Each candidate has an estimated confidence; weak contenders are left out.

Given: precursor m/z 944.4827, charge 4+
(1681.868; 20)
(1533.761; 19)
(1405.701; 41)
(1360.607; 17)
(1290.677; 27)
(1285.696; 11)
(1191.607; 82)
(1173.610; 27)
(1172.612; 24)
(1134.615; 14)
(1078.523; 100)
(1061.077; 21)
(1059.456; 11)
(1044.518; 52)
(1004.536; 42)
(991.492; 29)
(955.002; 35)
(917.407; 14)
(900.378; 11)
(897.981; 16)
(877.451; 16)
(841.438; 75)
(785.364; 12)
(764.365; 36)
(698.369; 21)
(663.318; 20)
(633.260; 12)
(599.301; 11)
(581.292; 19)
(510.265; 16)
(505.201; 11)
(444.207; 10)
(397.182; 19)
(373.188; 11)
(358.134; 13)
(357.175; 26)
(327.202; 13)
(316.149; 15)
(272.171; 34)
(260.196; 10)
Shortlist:
  NQDFQNGLQSLDFFLVNLPNNAIKPTDDVEQIK | high
Intensity explained: 56%; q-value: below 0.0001; Organism: Sparus aurata; Order not shown by the fragments: N1-D3, N6-L8, Q9-D12, P19-A22, P25-Q31, I32-K33
Marked peaks:
| m/z | ion |
|---|---|
| 260.196 | y2 |
| 316.149 | internal SLD |
| 327.202 | internal LVN |
| 357.175 | internal VEQ |
| 358.134 | b3 |
| 397.182 | internal PNNA |
| 444.207 | internal QSLD |
| 505.201 | b4 |
| 510.265 | internal PNNAI |
| 633.260 | b5 |
| 841.438 | y15(2+) |
| 897.981 | y16(2+) |
| 900.378 | b8-NH3 |
| 917.407 | b8 |
| 955.002 | y17(2+) |
| 1004.536 | y18(2+) |
| 1044.518 | y9 |
| 1061.077 | y19(2+) |
| 1134.615 | y20(2+) |
| 1172.612 | y10 |
| 1173.610 | y10 isotope |
| 1285.696 | y11 |
| 1360.607 | b12 |
| 1405.701 | b25-H2O(2+) |
| 1681.868 | y15 |

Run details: The sample was obtained from Sparus aurata. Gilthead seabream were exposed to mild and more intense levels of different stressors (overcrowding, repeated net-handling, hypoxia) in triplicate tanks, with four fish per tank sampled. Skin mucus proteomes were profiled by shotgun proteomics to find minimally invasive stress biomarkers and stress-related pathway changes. Conditions of this sample: material: skin mucus; treatment: hypoxia. Protease used: trypsin. The data come from Q Exactive.